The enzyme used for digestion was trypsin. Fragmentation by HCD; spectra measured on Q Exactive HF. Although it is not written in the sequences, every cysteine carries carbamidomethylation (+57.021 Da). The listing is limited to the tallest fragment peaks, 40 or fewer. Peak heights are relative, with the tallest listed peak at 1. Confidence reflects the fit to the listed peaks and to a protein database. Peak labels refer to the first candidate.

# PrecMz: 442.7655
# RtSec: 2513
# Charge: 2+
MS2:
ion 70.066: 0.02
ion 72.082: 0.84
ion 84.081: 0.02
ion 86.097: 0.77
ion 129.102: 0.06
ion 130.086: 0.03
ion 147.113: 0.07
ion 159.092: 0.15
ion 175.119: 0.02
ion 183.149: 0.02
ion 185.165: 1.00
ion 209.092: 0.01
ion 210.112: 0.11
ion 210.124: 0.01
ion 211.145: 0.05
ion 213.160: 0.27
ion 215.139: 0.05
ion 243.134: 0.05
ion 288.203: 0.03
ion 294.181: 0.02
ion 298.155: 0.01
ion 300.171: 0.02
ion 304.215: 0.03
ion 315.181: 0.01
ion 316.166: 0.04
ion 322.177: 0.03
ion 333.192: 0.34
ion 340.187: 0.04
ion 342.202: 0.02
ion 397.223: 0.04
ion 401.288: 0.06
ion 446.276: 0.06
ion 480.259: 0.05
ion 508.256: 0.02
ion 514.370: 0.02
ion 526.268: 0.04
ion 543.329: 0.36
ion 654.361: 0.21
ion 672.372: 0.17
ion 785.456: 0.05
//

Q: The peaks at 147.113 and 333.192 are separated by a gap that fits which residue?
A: The spacing of 186.079 matches tryptophan (W), whose residue mass is 186.079.

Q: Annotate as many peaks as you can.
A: 147.113 y1 +K, 333.192 y2 +W, 446.276 y3 +L, 543.329 y4 +P, 672.372 y5 +E, 785.456 y6 +I, 213.160 b2 +VI, 342.202 b3 +E, 129.102 y1-H2O, 130.086 y1-NH3, 315.181 y2-H2O, 316.166 y2-NH3, 654.361 y5-H2O, 185.165 a2, 183.149 internal PL-CO, 211.145 internal PL, 215.139 internal IE-CO, 243.134 internal IE, 300.171 internal LW, 322.177 internal IEP-H2O, 340.187 internal IEP, 397.223 internal PLW, 526.268 internal EPLW, 70.066 immonium P, 72.082 immonium V, 84.081 immonium K-NH3, 86.097 immonium L/I, 159.092 immonium W

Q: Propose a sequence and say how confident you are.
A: VIEPLWK [0.99]

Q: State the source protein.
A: Sll0023 protein (sll0023, Q55658), residues 300 to 306.

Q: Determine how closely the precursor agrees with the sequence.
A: Calculated m/z: 442.7656; error: -0.3 ppm.